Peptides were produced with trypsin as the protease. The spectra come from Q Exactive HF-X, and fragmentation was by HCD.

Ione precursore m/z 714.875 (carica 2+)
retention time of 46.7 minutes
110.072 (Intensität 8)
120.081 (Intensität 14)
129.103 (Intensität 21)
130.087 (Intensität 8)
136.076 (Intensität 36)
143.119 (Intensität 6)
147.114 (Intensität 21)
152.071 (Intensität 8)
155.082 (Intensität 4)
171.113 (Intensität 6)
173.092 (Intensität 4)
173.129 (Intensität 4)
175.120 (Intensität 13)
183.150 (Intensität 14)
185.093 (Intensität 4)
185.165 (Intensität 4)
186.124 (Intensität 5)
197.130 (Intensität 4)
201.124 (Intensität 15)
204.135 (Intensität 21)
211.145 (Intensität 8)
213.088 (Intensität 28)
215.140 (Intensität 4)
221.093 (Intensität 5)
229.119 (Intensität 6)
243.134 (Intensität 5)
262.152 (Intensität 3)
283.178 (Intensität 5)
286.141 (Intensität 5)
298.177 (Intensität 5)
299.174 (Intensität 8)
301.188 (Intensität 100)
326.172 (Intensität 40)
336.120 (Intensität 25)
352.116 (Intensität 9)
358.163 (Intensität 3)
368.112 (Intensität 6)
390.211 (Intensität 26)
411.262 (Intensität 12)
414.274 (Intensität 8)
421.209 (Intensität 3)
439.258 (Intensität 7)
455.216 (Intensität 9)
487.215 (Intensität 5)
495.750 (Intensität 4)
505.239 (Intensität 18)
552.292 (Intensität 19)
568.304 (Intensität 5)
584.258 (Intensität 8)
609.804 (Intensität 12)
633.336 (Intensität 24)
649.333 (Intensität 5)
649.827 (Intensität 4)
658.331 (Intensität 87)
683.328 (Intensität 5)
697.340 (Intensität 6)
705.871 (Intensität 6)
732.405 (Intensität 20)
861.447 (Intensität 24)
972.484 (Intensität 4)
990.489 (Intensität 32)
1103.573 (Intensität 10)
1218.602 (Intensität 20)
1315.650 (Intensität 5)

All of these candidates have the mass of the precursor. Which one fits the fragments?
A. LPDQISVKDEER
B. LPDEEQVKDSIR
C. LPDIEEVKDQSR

The answer is C.

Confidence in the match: 0.99
Peak assignments: 175.120 is y1; 183.150 is a2; 185.093 is int PD-CO; 201.124 is int DI-CO; 211.145 is b2; 213.088 is int PD; 215.140 is int IE-CO; 229.119 is int DI; 243.134 is int IE; 262.152 is y2; 298.177 is a3; 326.172 is b3; 358.163 is int DIE; 390.211 is y3; 411.262 is a4; 439.258 is b4; 455.216 is int PDIE; 495.750 is y8++; 505.239 is y4; 552.292 is y9++; 568.304 is b5; 584.258 is int PDIEE; 609.804 is y10++; 633.336 is y5; 658.331 is y11++; 683.328 is int PDIEEV; 697.340 is b6; 705.871 is precursor-H2O++; 732.405 is y6; 861.447 is y7; 972.484 is y8-H2O; 990.489 is y8; 1103.573 is y9; 1218.602 is y10; 1315.650 is y11